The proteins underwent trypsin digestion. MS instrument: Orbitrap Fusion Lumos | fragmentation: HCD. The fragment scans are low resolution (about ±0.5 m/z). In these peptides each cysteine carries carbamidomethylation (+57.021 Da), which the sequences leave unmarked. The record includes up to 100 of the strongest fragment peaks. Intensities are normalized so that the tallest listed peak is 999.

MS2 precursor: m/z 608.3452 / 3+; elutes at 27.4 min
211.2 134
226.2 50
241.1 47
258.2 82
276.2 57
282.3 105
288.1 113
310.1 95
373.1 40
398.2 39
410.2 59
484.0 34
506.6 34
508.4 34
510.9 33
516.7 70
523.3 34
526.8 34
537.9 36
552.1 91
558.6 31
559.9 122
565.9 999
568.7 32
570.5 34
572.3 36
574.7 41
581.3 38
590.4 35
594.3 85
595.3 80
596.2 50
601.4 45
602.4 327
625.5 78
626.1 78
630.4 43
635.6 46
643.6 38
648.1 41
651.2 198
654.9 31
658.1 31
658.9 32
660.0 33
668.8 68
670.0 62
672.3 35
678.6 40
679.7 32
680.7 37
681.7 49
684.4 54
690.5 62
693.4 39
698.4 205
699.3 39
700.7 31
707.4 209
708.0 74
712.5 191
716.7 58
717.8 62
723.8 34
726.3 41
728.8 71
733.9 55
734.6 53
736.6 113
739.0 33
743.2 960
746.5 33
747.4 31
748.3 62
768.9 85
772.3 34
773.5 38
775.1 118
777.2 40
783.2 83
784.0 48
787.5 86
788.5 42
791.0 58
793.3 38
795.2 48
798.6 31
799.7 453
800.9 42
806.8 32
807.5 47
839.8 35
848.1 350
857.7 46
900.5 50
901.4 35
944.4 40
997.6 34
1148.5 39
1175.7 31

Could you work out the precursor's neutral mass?
1822.014 Da, obtained as 3 × (m/z − 1.00728).

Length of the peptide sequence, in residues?
Peptide length = 16 residues.

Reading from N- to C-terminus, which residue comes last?
Lysine (K).

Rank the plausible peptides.
GAPLAIIAFRDPYKYK
Match probability: 99%
Lower-ranked matches: none found

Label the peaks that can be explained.
b3 (226.2), y2 (310.1), b5 (410.2), b6 (523.3), b15(3+) or y14-18(3+) (559.9), y14(3+) (565.9), y9(2+) (594.3), y4 (601.4), precursor-18(3+) (602.4), y10(2+) (651.2), y5 (698.4), y5 isotope (699.3), b8 or y11(2+) (707.4), y12(2+) (743.2), y13(2+) (799.7), y14(2+) (848.1)

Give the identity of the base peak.
m/z 565.9 is due to y14(3+), that is, the last 14 residues (PLAIIAFRDPYKYK), charge 3+.

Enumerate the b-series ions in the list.
b3, b5 and b6.

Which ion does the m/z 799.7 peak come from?
The m/z 799.7 peak is y13(2+), meaning the last 13 residues (LAIIAFRDPYKYK), charge 2+.